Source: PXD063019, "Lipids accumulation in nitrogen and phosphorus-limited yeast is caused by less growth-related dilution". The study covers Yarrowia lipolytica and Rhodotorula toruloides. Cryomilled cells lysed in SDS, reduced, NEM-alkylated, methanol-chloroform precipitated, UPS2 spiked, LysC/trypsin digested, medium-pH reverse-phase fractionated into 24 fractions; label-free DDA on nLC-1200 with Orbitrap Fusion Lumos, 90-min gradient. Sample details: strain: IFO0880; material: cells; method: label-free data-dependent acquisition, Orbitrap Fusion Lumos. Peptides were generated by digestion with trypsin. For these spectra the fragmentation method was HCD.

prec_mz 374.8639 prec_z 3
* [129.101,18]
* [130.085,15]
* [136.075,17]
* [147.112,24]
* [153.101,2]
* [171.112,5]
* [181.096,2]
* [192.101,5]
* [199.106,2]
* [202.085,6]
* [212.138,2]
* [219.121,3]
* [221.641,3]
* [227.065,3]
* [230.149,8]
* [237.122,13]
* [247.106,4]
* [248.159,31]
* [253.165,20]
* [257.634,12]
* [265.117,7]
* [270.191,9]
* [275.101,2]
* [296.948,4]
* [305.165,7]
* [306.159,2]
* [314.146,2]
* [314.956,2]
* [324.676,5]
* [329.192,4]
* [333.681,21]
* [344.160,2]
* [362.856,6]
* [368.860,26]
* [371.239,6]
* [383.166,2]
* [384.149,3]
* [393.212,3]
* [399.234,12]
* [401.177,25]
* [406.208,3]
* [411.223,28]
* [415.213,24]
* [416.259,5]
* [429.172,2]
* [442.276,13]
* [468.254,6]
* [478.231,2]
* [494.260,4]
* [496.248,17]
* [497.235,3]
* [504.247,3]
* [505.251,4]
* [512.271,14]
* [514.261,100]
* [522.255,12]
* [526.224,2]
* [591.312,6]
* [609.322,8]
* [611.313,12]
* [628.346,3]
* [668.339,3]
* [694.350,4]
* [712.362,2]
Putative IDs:
#1 IREDPTYTK (confidence 99%)
Mods: none; Precursor error: -1.6 ppm; Share of listed intensity explained: 76%; Bond coverage: 8 of 8; Measured neutral mass: 1121.570 Da
Identified fragments:
* [129.101,18] = y1-H2O
* [130.085,15] = y1-NH3
* [136.075,17] = immonium Y
* [147.112,24] = y1
* [153.101,2] = ?
* [171.112,5] = internal-PT-CO
* [181.096,2] = internal-PT-H2O
* [192.101,5] = ?
* [199.106,2] = internal-PT
* [202.085,6] = ?
* [212.138,2] = ?
* [219.121,3] = ?
* [221.641,3] = ?
* [227.065,3] = ?
* [230.149,8] = y2-H2O
* [237.122,13] = internal-TY-CO
* [247.106,4] = internal-TY-H2O
* [248.159,31] = y2
* [253.165,20] = b2-NH3
* [257.634,12] = b4^2
* [265.117,7] = internal-TY
* [270.191,9] = b2
* [275.101,2] = ?
* [296.948,4] = ?
* [305.165,7] = y5^2
* [306.159,2] = b5^2
* [314.146,2] = ?
* [314.956,2] = ?
* [324.676,5] = ?
* [329.192,4] = ?
* [333.681,21] = ?
* [344.160,2] = ?
* [362.856,6] = ?
* [368.860,26] = parent-H2O^3
* [371.239,6] = a3
* [383.166,2] = internal-RED-H2O
* [384.149,3] = ?
* [393.212,3] = y3-H2O
* [399.234,12] = b3
* [401.177,25] = internal-RED
* [406.208,3] = ?
* [411.223,28] = y3
* [415.213,24] = ?
* [416.259,5] = ?
* [429.172,2] = ?
* [442.276,13] = ?
* [468.254,6] = ?
* [478.231,2] = ?
* [494.260,4] = y4-H2O
* [496.248,17] = b4-H2O
* [497.235,3] = b4-NH3
* [504.247,3] = ?
* [505.251,4] = y8^2
* [512.271,14] = y4
* [514.261,100] = b4
* [522.255,12] = ?
* [526.224,2] = ?
* [591.312,6] = y5-H2O
* [609.322,8] = y5
* [611.313,12] = b5
* [628.346,3] = ?
* [668.339,3] = ?
* [694.350,4] = b6-H2O
* [712.362,2] = b6